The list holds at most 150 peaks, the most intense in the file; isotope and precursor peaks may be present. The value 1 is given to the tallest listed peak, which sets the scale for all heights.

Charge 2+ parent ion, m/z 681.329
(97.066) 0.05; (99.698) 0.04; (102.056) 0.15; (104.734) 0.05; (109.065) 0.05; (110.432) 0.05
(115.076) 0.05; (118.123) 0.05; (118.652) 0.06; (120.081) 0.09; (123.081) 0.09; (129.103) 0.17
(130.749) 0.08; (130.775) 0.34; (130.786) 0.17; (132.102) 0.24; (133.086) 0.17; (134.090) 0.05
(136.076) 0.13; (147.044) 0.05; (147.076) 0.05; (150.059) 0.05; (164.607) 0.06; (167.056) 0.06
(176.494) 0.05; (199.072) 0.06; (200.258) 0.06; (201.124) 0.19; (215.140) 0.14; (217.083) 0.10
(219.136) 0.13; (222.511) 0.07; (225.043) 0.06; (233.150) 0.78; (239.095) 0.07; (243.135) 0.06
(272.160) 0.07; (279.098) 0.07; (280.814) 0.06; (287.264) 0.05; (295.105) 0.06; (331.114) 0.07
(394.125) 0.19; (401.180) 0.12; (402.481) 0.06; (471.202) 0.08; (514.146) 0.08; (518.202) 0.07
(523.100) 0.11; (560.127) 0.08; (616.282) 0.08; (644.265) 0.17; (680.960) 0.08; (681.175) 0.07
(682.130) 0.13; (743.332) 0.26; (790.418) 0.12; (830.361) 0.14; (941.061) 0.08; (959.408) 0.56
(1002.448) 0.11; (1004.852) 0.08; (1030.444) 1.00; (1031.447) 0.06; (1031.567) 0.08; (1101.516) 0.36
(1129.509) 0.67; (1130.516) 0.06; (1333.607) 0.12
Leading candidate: REDNEVSEAVTL
Probability correct: 99%
Next best: none found
Explained intensity: 56% | Backbone bonds with an ion: 8 of 11 | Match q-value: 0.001 | Precursor neutral mass: 1360.643 Da | Residues whose order the peaks leave open: R1-D3, N4-E5
What each peak is: imm E 102.06, y1 132.10, int(SE-H2O) 199.07, int(VT) 201.12, y2-H2O 215.14, int(SE) 217.08, y2 233.15, int(AVT) 272.16, b3 401.18, b8-H2O++ 471.20, b5 644.27, b6 743.33, b7 830.36, b8 959.41, a9 1002.45, b9 1030.44, b9 iso1 1031.45, a10 1101.52, b10 1129.51, b10 iso1 1130.52

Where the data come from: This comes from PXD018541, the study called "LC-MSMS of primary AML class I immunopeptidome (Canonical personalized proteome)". The sample is from Homo sapiens. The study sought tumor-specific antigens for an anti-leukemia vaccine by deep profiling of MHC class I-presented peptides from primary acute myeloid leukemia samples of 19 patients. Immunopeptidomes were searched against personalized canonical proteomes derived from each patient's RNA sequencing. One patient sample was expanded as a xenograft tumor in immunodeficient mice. The sample: material: leukemic blasts; clinical group: acute myeloid leukemia; extract: MHC class I peptides. Digestion: none; peptides measured without protease treatment. The data come from Q Exactive HF.